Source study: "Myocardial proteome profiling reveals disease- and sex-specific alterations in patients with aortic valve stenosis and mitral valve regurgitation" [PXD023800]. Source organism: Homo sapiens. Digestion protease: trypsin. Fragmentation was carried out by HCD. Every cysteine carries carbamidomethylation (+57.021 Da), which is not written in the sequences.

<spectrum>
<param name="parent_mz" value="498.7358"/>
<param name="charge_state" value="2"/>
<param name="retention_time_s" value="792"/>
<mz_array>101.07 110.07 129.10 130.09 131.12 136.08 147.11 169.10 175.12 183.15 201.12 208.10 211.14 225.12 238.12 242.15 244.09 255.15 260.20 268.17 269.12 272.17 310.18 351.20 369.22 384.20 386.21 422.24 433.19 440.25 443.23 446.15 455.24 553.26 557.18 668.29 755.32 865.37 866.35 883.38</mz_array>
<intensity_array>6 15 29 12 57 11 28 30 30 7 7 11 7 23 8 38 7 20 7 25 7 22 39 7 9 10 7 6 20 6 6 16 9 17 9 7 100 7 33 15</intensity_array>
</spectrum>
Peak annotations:
147.11 y1
310.18 y2
553.26 y4
668.29 y5
755.32 y6
883.38 y7
242.15 b2
129.10 y1-H2O
130.09 y1-NH3
865.37 y7-H2O
866.35 y7-NH3
433.19 y7-H2O++
225.12 b2-NH3
244.09 int(NE)
446.15 int(SDNE)
101.07 imm. Q
136.08 imm. Y
Shortlist:
#1 LQSDNEYK, probability 75%
#2 IQSDNEYK, probability 25%